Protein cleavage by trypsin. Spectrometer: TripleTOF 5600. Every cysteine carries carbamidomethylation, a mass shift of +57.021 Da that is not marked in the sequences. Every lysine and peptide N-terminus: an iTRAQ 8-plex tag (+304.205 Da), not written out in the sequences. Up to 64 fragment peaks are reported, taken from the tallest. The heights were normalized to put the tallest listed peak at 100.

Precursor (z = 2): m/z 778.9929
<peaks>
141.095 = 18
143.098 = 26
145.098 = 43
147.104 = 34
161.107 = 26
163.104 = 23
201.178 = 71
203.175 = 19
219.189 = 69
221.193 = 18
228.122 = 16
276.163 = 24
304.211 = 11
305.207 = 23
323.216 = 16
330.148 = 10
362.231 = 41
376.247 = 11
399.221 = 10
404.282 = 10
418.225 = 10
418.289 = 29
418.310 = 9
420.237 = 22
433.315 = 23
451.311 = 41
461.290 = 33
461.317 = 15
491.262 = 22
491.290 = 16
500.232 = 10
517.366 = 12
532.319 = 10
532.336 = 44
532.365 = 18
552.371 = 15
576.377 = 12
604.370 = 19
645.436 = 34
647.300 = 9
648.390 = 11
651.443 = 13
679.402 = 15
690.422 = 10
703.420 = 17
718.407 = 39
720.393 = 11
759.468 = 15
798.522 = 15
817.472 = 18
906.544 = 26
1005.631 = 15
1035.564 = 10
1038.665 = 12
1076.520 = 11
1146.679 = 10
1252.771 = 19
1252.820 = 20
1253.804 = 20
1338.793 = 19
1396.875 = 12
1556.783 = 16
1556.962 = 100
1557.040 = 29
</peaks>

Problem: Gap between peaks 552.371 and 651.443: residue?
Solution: Taking the difference yields 99.072, in agreement with valine (V), residue mass 99.068.

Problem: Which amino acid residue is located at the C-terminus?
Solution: Residue: lysine (K).

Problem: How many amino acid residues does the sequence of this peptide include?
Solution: A total of 9 residues.

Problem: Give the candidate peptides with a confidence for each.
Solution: GVAINFVTK
Chance of being right: 99%

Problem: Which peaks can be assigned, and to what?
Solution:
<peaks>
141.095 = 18 [none]
143.098 = 26 [none]
145.098 = 43 [none]
147.104 = 34 [none]
161.107 = 26 [none]
163.104 = 23 [none]
201.178 = 71 [none]
203.175 = 19 [none]
219.189 = 69 [none]
221.193 = 18 [none]
228.122 = 16 [none]
276.163 = 24 [none]
304.211 = 11 [none]
305.207 = 23 [none]
323.216 = 16 [none]
330.148 = 10 [none]
362.231 = 41 [b1]
376.247 = 11 [none]
399.221 = 10 [none]
404.282 = 10 [none]
418.225 = 10 [none]
418.289 = 29 [none]
418.310 = 9 [none]
420.237 = 22 [none]
433.315 = 23 [a2]
451.311 = 41 [y1]
461.290 = 33 [none]
461.317 = 15 [none]
491.262 = 22 [none]
491.290 = 16 [none]
500.232 = 10 [none]
517.366 = 12 [none]
532.319 = 10 [none]
532.336 = 44 [b3]
532.365 = 18 [none]
552.371 = 15 [y2]
576.377 = 12 [none]
604.370 = 19 [none]
645.436 = 34 [b4]
647.300 = 9 [none]
648.390 = 11 [none]
651.443 = 13 [y3]
679.402 = 15 [none]
690.422 = 10 [none]
703.420 = 17 [none]
718.407 = 39 [none]
720.393 = 11 [none]
759.468 = 15 [b5]
798.522 = 15 [y4]
817.472 = 18 [none]
906.544 = 26 [b6]
1005.631 = 15 [none]
1035.564 = 10 [none]
1038.665 = 12 [none]
1076.520 = 11 [none]
1146.679 = 10 [none]
1252.771 = 19 [none]
1252.820 = 20 [none]
1253.804 = 20 [none]
1338.793 = 19 [none]
1396.875 = 12 [none]
1556.783 = 16 [none]
1556.962 = 100 [precursor]
1557.040 = 29 [none]
</peaks>

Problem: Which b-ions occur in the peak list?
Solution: b1, b3, b4, b5 and b6.

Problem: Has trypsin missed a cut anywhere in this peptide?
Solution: The peptide contains none.

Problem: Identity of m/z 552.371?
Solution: The peak at m/z 552.371 is assigned to y2, which represents the last 2 residues (TK), charge 1+.

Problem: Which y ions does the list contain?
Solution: y1, y2, y3 and y4.